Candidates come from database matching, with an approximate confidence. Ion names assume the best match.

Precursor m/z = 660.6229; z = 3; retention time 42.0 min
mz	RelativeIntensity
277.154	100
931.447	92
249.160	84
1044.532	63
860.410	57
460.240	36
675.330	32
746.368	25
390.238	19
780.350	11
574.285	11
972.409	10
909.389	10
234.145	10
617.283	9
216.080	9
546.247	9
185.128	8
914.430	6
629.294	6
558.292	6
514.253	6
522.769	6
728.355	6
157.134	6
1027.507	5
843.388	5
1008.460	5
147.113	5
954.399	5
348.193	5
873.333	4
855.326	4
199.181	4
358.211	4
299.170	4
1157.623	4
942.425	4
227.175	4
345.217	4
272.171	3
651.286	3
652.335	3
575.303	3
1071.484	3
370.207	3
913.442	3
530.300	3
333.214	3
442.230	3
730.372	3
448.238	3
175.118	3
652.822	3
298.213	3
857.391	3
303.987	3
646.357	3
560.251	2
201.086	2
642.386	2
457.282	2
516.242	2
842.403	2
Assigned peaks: 780.350: y6 | 972.409: b8 | 909.389: y7 | 617.283: y5 | 546.247: y4 | 1008.460: y8 | 954.399: b8-H2O | 873.333: b7 | 855.326: b7-H2O | 272.171: y2 | 1071.484: b9 | 175.118: y1
Likeliest peptide: EEYAHNEVVEYAC[+57.0215]NPR
Reliability: probable
Other candidates: nothing close
PTMs: carbamidomethylation on C13 | Molecular formula: C84H122N24O30S | Mass error: -0.5 ppm | Intensity explained: 10% | Backbone bonds with an ion: 8 of 15 | Measured neutral mass: 1978.847 Da | Residues whose order the peaks leave open: E1-E7, C13-N14

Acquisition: The sample was taken from Bos taurus. The sample: material: testes parenchyma. Digestion protease: trypsin. Data were collected with HCD fragmentation on Q Exactive.